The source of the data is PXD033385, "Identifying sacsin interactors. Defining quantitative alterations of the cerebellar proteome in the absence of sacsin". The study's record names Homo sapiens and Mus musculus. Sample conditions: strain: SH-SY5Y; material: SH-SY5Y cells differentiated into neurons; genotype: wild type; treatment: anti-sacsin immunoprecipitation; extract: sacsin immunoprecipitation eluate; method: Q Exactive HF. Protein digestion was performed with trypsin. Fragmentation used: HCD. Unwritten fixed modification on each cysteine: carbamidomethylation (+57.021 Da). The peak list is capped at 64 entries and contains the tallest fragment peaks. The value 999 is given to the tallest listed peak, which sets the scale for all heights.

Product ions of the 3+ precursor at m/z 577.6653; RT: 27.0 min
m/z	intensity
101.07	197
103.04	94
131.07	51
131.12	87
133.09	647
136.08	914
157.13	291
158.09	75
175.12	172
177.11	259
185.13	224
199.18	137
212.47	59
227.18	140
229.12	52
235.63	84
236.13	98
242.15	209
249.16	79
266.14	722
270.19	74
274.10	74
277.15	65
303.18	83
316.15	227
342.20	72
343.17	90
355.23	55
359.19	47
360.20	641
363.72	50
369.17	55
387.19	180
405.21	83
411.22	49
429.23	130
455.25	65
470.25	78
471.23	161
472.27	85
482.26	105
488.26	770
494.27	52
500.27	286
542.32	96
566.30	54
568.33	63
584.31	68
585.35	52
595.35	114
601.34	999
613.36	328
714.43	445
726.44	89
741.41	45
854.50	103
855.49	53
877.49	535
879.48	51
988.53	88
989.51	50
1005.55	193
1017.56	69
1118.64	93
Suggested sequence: LASDLLLQYLLQGGAR (99%)
Formula: C78H131N21O23
Theoretical neutral mass: 1729.9727 Da
Matched intensity: 73%
Bonds covered: 12 of 15
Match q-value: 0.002
Precursor neutral mass: 1729.974 Da
Residues the ladder does not order: L1-A2, S3-D4, G14-A15
Assigned peaks: y1 (175.12); y3 (303.18); y4 (360.20); y5 (488.26); y6 (601.34); y7 (714.43); y8 (877.49); y9 (1005.55); y10 (1118.64); b2 (185.13); b4 (387.19); b5 (500.27); b6 (613.36); b7 (726.44); b8 (854.50); b9 (1017.56); y1-NH3 (158.09); y4-NH3 (343.17); y5-NH3 (471.23); y6-NH3 (584.31); y9-NH3 (988.53); b4-H2O (369.17); b5-H2O (482.26); b6-H2O (595.35); a2 (157.13); internal LL-CO (199.18); internal LL (227.18); internal DL (229.12); internal LQ (242.15); internal YL-CO (249.16); internal ASD (274.10); internal YL (277.15); internal SDL (316.15); internal DLL (342.20); internal LQY (405.21); internal SDLL (429.23); imm(Q) (101.07); imm(Y) (136.08)